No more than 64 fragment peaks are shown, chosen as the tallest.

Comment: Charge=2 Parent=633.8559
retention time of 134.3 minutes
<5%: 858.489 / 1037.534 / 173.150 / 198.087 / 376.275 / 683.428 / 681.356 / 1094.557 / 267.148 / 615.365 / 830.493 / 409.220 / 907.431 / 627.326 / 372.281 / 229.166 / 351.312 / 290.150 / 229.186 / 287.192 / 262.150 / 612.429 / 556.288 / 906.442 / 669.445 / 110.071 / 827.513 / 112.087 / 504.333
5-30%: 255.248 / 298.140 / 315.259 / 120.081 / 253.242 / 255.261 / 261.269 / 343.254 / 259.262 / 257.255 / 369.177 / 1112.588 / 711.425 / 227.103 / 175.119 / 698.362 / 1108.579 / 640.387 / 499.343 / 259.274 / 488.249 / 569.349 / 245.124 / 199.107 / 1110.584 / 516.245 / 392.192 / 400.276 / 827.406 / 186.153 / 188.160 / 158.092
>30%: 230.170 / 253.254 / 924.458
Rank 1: (+229.16)-LPEAAFFSR [0.99]
PTMs: a TMT 6/10/11-plex tag on the N-terminus; Formula: C57[13C]4H92N13[15N]O15; Calculated monoisotopic mass: 1265.6971 Da; Precursor error: +0.1 ppm; Backbone bonds with an ion: 8 of 8; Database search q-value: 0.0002; Measured neutral mass: 1265.697 Da; Residues whose order the peaks leave open: none
Interpreted peaks: 230.170 whole tag, 924.458 y8+, 298.140 int. PEA, 315.259 a1+, 120.081 imm(F), 343.254 b1+, 369.177 int. PEAA, 711.425 b5+, 175.119 y1+, 698.362 y6+, 640.387 b4+, 569.349 b3+, 245.124 y2-NH3+, 516.245 int. PEAAF, 392.192 y3-NH3+, 827.406 y7+, 158.092 y1-NH3+, 858.489 b6+, 683.428 a5+, 830.493 a6+, 409.220 y3+, 907.431 y8-NH3+, 627.326 y5+, 290.150 int. AAF, 262.150 y2+, 556.288 y4+, 906.442 y8-H2O+, 112.087 imm(R-NH3)

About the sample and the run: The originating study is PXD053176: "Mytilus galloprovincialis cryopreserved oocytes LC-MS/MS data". Source species: Mytilus galloprovincialis. Recorded for this sample: material: oocytes; multiplexed conditions: seawater control, DMSO 1.5 M, ethylene glycol 1.5 M, each cryoprotectant with flash freezing or monitored slow freezing; fraction: 6. Protease: trypsin. Spectra from LTQ Orbitrap Elite.